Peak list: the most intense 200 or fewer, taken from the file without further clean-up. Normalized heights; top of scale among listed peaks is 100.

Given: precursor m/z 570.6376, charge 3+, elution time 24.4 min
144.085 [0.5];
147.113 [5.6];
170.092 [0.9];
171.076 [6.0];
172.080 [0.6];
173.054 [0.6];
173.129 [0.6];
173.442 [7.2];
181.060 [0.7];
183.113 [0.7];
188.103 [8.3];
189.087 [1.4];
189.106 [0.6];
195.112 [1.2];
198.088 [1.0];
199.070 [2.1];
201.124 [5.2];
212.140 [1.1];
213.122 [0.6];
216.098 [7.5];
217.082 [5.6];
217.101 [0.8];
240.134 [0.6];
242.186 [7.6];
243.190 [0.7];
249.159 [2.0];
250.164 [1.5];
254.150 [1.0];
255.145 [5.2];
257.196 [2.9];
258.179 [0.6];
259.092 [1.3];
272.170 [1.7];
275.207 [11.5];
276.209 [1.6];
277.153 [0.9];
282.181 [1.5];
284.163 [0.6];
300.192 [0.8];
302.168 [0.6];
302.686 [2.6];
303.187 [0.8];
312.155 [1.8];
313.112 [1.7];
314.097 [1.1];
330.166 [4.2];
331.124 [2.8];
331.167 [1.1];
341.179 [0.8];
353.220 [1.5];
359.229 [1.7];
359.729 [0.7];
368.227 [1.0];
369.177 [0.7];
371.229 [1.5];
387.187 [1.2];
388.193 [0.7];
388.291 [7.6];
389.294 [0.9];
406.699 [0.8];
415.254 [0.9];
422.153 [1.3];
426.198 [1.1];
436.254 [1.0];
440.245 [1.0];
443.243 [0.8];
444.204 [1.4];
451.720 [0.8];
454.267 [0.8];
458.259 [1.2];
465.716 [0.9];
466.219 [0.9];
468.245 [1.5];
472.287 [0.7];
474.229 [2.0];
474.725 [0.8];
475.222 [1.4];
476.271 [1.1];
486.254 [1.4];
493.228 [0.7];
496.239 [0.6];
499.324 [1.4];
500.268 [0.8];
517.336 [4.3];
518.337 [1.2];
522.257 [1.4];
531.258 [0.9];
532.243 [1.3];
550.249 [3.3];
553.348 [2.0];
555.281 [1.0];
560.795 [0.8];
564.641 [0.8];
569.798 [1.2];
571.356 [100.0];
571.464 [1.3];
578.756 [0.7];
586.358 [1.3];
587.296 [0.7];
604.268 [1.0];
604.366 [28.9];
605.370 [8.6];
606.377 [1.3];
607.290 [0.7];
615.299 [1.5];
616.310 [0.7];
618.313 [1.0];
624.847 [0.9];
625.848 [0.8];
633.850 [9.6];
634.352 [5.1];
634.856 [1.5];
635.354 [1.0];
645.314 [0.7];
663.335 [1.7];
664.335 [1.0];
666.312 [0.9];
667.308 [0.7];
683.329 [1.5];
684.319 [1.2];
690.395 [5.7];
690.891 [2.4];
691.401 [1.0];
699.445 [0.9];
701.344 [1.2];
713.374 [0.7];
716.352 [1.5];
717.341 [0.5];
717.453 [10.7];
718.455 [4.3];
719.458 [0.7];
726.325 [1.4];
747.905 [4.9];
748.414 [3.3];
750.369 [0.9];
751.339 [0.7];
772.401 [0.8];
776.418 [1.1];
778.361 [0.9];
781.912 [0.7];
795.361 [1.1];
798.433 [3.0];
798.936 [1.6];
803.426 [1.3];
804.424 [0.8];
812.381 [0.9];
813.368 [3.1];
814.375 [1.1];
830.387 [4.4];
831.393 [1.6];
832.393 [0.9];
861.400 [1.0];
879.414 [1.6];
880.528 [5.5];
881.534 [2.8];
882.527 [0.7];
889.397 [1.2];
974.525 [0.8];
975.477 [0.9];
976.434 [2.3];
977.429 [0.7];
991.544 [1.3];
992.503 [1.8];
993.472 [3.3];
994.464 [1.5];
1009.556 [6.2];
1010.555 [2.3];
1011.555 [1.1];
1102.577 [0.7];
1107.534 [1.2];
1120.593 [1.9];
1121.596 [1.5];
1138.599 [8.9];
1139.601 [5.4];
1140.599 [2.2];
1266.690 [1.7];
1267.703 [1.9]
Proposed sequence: NTDIKEEYLSEIKK, 0.99
Mods: none | Theoretical neutral mass: 1708.8883 Da | Precursor mass error: +1.5 ppm | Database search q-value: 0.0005 | Precursor neutral mass: 1708.891 Da
Ion assignments:
147.113,y1
173.129,LS-CO internal
183.113,LS-H2O internal
188.103,a2
189.087,TD-CO internal
189.106,a2 isotope
198.088,b2-H2O
199.070,b2-NH3
201.124,LS internal
216.098,b2
217.082,TD internal
217.101,b2 isotope
242.186,IK internal
243.190,IK internal isotope
249.159,YL-CO internal
257.196,y2-H2O
258.179,y2-NH3
259.092,EE internal
275.207,y2
276.209,y2 isotope
277.153,YL internal
302.686,y5++
303.187,y5++ isotope
312.155,TDI-H2O internal
313.112,b3-H2O
314.097,b3-NH3
330.166,TDI internal
331.124,b3
331.167,TDI internal isotope
353.220,IKE-H2O internal
359.229,y6++
359.729,y6++ isotope
369.177,KEE-H2O internal
371.229,IKE internal
387.187,KEE internal
388.291,y3
389.294,y3 isotope
422.153,EEY internal
426.198,b4-H2O
444.204,b4
458.259,TDIK internal
486.254,DIKE internal
493.228,EYLS internal
499.324,y4-H2O
500.268,IKEE internal
517.336,y4
518.337,y4 isotope
550.249,KEEY internal
555.281,b5-NH3
560.795,y9-H2O++
586.358,y5-H2O
604.366,y5
605.370,y5 isotope
606.377,y5 2nd isotope
624.847,y10-H2O++
633.850,y10++
634.352,y10++ isotope
634.856,y10++ 2nd isotope
635.354,y10++ 3rd isotope
683.329,b6-H2O
684.319,b6-NH3
690.395,y11++
690.891,y11++ isotope
699.445,y6-H2O
701.344,b6
717.453,y6
718.455,y6 isotope
719.458,y6 2nd isotope
747.905,y12++
748.414,y12++ isotope
798.433,y13++
798.936,y13++ isotope
812.381,b7-H2O
813.368,b7-NH3
814.375,b7-NH3 isotope
830.387,b7
831.393,b7 isotope
832.393,b7 2nd isotope
976.434,b8-NH3
977.429,b8-NH3 isotope
991.544,y8-H2O
1009.556,y8
1010.555,y8 isotope
1011.555,y8 2nd isotope
1120.593,y9-H2O
1121.596,y9-H2O isotope
1138.599,y9
1139.601,y9 isotope
1140.599,y9 2nd isotope
1266.690,y10
1267.703,y10 isotope

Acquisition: The sample comes from Clostridioides difficile 630. Conditions of this sample: strain: 630; material: cell lysate; extract: RNA-bait pull-down eluate (streptavidin beads). The protease here was trypsin. The measurements used Orbitrap Fusion as the mass spectrometer and HCD for fragmentation.